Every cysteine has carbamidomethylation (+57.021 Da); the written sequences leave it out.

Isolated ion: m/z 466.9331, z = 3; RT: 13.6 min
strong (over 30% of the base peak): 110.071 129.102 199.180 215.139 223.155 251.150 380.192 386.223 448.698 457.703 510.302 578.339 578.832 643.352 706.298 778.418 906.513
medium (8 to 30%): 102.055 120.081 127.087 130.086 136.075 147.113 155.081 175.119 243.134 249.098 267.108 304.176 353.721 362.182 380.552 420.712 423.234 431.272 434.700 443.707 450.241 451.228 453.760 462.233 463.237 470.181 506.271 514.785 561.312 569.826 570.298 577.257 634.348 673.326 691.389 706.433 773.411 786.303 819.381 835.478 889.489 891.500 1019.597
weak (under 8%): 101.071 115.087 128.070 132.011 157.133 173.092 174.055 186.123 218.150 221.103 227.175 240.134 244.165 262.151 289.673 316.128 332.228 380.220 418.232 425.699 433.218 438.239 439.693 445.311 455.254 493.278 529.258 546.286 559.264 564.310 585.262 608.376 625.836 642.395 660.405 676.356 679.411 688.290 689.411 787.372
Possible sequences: {"LEHLAEKFRQK": "very high, 99%"}
PTMs: none; Chemical formula: C63H103N19O17; Calculated monoisotopic mass: 1397.7779 Da; Precursor error: -0.3 ppm; Matched intensity: 60%; Bond coverage: 9 of 10; Source protein: Alpha-actinin-2 (ACTN2, P35609); Location: 399-409; Measured neutral mass: 1397.777 Da
Fragment annotation: [(101.071, "immonium Q"), (102.055, "immonium E"), (110.071, "immonium H"), (120.081, "immonium F"), (129.102, "y1-H2O+"), (130.086, "y1-NH3+"), (147.113, "y1+"), (215.139, "a2+"), (223.155, "HL-CO internal"), (243.134, "b2+"), (249.098, "EH-H2O internal"), (251.150, "HL internal"), (267.108, "EH internal"), (289.673, "y4++"), (304.176, "FR internal"), (353.721, "y5++"), (362.182, "b3-H2O+"), (380.192, "b3+"), (386.223, "y9+++"), (431.272, "y3+"), (451.228, "EHLA internal"), (453.760, "y7++"), (493.278, "b4+"), (510.302, "y8++"), (561.312, "y4-NH3+"), (564.310, "b5+"), (569.826, "y9-H2O++"), (578.339, "y4+"), (578.832, "y9++"), (634.348, "y10-H2O++"), (643.352, "y10++"), (689.411, "y5-NH3+"), (706.433, "y5+"), (835.478, "y6+"), (889.489, "y7-NH3+"), (906.513, "y7+"), (1019.597, "y8+")]

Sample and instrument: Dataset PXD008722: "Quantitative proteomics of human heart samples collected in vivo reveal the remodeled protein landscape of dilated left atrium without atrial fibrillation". The sample material stems from Homo sapiens. Deep label-free proteomics of cardiac biopsies taken during mitral valve surgery from patients with mitral valve regurgitation and dilated left atrium but no atrial fibrillation, comparing right atrium, left atrium and left ventricle. These runs cover only right atrial biopsies from three individuals, each pre-fractionated into 12 high-pH fractions. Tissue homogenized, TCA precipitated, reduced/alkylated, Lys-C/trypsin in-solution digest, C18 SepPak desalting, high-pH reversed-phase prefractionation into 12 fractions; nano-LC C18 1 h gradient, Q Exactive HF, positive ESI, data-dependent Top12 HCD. Experimental condition: material: right atrium biopsy; clinical group: mitral valve regurgitation; fraction: 3. Protease for the digest: trypsin. Peptide fragmentation: HCD.